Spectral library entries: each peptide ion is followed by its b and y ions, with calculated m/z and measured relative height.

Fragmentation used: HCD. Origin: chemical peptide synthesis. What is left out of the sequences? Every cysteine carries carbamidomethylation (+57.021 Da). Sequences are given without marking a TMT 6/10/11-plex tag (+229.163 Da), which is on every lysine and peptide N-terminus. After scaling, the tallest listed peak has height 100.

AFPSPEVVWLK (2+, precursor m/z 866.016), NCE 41
301.207 | 100.0 b1
376.276 | 39.0 y1
448.276 | 57.0 b2
489.360 | 28.0 y2
545.328 | 4.0 b3
632.361 | 16.0 b4
675.439 | 35.0 y3
774.508 | 13.0 y4
858.456 | 21.0 b6
873.576 | 5.0 y5
957.524 | 13.0 b7
1002.619 | 1.0 y6
1056.593 | 7.0 b8
1099.671 | 6.0 y7
1186.703 | 2.0 y8
1242.672 | 1.0 b9
1283.756 | 5.0 y9

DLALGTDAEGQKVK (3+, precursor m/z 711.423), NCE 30
345.197 | 51.0 b1
376.276 | 40.0 y1
416.805 | 8.0 y3²⁺
458.281 | 27.0 b2
475.344 | 18.0 y2
480.834 | 7.0 y4²⁺
509.345 | 61.0 y5²⁺
529.318 | 45.0 b3
573.866 | 11.0 y6²⁺
609.385 | 100.0 y7²⁺
642.402 | 32.0 b4
666.898 | 8.0 y8²⁺
699.424 | 14.0 b5
717.422 | 10.0 y9²⁺
745.933 | 37.0 y10²⁺
800.472 | 4.0 b6
802.475 | 25.0 y11²⁺
829.462 | 18.0 b12²⁺
832.602 | 5.0 y3
837.993 | 23.0 y12²⁺
878.996 | 10.0 b13²⁺
894.535 | 16.0 y13²⁺
915.498 | 36.0 b7
986.536 | 5.0 b8
1017.682 | 8.0 y5
1115.578 | 11.0 b9
1217.762 | 2.0 y7
1300.658 | 3.0 b11
1490.858 | 3.0 y10

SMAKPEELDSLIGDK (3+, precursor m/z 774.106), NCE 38
317.202 | 22.0 b1
376.276 | 94.0 y1
438.772 | 44.0 b4²⁺
448.243 | 17.0 b2
491.303 | 11.0 y2
519.280 | 17.0 b3
548.324 | 79.0 y3
551.820 | 28.0 b6²⁺
616.341 | 51.0 b7²⁺
661.408 | 44.0 y4
672.883 | 15.0 b8²⁺
730.397 | 100.0 b9²⁺
773.913 | 73.0 b10²⁺
830.455 | 37.0 b11²⁺
861.524 | 44.0 y6
876.538 | 14.0 b4
886.997 | 14.0 b12²⁺
901.519 | 5.0 y12²⁺
937.038 | 5.0 y13²⁺
973.021 | 11.0 b14²⁺
976.551 | 18.0 y7
1089.635 | 8.0 y8
1231.676 | 6.0 b7
1444.773 | 17.0 y11

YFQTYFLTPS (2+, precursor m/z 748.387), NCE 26
203.103 | 100.0 y2
304.150 | 17.0 y3
393.234 | 1.0 b1
668.361 | 6.0 b3
769.408 | 22.0 b4
932.472 | 68.0 b5
1079.540 | 73.0 b6
1192.624 | 47.0 b7
1293.672 | 92.0 b8

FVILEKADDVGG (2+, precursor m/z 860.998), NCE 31
377.239 | 18.0 b1
476.307 | 18.0 b2
589.391 | 14.0 b3
594.891 | 8.0 b6²⁺
630.410 | 8.0 b7²⁺
687.924 | 43.0 b8²⁺
702.475 | 8.0 b4
745.437 | 100.0 b9²⁺
794.971 | 25.0 b10²⁺
823.482 | 21.0 b11²⁺
831.518 | 8.0 b5
890.478 | 8.0 y7
1019.521 | 7.0 y8
1132.605 | 10.0 y9
1245.689 | 10.0 y10
1344.757 | 7.0 y11

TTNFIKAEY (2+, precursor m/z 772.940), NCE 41
182.081 | 3.0 y1
331.218 | 39.0 b1
432.266 | 23.0 b2
546.308 | 87.0 b3
582.363 | 24.0 b6²⁺
617.882 | 7.0 b7²⁺
682.403 | 9.0 b8²⁺
693.377 | 100.0 b4
739.419 | 43.0 y4
806.461 | 49.0 b5
852.503 | 15.0 y5
999.571 | 8.0 y6
1113.614 | 5.0 y7
1214.662 | 6.0 y8

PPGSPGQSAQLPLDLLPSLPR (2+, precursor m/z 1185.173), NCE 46
175.119 | 36.3 y1
272.172 | 45.0 y2
327.223 | 12.5 b1
385.256 | 11.2 y3
472.288 | 5.0 y4
481.297 | 23.8 b3
568.329 | 53.8 b4
569.341 | 47.5 y5
722.403 | 8.8 b6
795.509 | 100.0 y7
850.462 | 16.2 b7
910.536 | 6.2 y8
937.494 | 12.5 b8
1008.531 | 11.2 b9
1120.672 | 11.2 y10
1136.590 | 15.0 b10
1249.674 | 5.0 b11

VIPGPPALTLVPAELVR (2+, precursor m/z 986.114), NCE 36
175.119 | 7.0 y1
329.239 | 72.0 b1
387.271 | 5.0 y3
442.323 | 80.0 b2
596.397 | 9.0 b4
684.404 | 13.0 y6
688.419 | 19.0 y13²⁺
693.450 | 1.0 b5
765.456 | 6.0 y15²⁺
783.472 | 6.0 y7
821.998 | 6.0 y16²⁺
861.540 | 1.0 b7
896.556 | 3.0 y8
997.604 | 6.0 y9
1075.671 | 1.0 b9
1110.688 | 4.0 y10
1181.725 | 2.0 y11
1188.755 | 2.0 b10
1278.778 | 12.0 y12
1287.824 | 4.0 b11
1375.831 | 10.0 y13
1432.852 | 9.0 y14
1529.905 | 100.0 y15
1642.989 | 10.0 y16

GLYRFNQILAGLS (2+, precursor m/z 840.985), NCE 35
219.134 | 9.0 y2
287.192 | 7.0 b1
400.276 | 11.0 b2
490.779 | 9.0 b6²⁺
554.809 | 52.0 b7²⁺
563.339 | 5.0 b3
611.351 | 69.0 b8²⁺
667.893 | 80.0 b9²⁺
703.411 | 64.0 b10²⁺
731.922 | 100.0 b11²⁺
788.464 | 15.0 b12²⁺
980.552 | 3.0 b6
1108.610 | 9.0 b7
1221.694 | 5.0 b8
1334.778 | 3.0 b9
1462.837 | 3.0 b11

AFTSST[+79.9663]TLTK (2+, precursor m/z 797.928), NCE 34
301.207 | 81.0 b1
376.276 | 100.0 y1
448.276 | 51.0 b2
477.323 | 55.0 y2
549.323 | 33.0 b3
590.407 | 23.0 y3
636.355 | 33.0 b4
691.455 | 56.0 y4
723.387 | 15.0 b5

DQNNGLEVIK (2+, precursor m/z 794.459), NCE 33
345.197 | 48.0 b1
376.276 | 100.0 y1
473.256 | 20.0 b2
489.360 | 45.0 y2
587.299 | 18.0 b3
588.428 | 30.0 y3
701.342 | 21.0 b4
717.471 | 18.0 y4
758.363 | 21.0 b5
830.555 | 8.0 y5
871.447 | 18.0 b6
887.576 | 17.0 y6
1000.490 | 38.0 b7
1099.558 | 26.0 b8
1115.662 | 7.0 y8
1212.642 | 14.0 b9
1243.721 | 5.0 y9

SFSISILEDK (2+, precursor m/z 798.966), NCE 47
317.202 | 73.0 b1
376.276 | 79.0 y1
464.271 | 50.0 b2
491.303 | 19.0 y2
551.303 | 100.0 b3
620.345 | 12.0 y3
664.387 | 34.0 b4
733.429 | 36.0 y4
751.419 | 49.0 b5
864.503 | 5.0 b6
933.545 | 5.0 y6
1221.656 | 2.0 b9